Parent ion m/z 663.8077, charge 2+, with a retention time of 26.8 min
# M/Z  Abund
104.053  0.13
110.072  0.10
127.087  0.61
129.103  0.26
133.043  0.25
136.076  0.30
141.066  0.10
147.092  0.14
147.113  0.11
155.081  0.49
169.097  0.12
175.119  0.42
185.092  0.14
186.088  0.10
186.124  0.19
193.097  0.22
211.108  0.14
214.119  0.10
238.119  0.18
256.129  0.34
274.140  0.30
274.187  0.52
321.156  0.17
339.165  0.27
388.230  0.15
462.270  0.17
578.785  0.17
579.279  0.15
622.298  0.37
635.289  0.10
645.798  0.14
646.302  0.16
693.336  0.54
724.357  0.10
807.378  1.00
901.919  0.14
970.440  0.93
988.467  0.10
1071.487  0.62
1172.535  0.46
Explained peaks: y1 +R 175.119 | y2 +V 274.187 | y4 +ST 462.270 | y5 +C(+57.02) 622.298 | y6 +A 693.336 | y7 +N 807.378 | y8 +Y 970.440 | y9 +T 1071.487 | y10 +T 1172.535 | b2 +GP 155.081 | b3 +T 256.129 | b3-H2O 238.119 | b4-H2O 339.165 | a2 127.087 | int NA 186.088 | Imm-C(cam) 133.043 | Imm-Y 136.076
Sequence: GPTTYNAC(+57.02)STVR
Est. probability: 99%
PTMs: carbamidomethylation on C8 | Theoretical neutral mass: 1325.6034 Da | Matched intensity: 69% | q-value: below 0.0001 | Precursor neutral mass: 1325.601 Da | Residues the ladder does not order: G1-P2, S9-T10

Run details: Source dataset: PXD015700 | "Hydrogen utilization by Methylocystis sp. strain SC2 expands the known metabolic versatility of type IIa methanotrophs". The sample material stems from Methylocystis hydrogenophila. The sample: strain: SC2; material: cells. enzyme=trypsin. MS instrument: Q Exactive.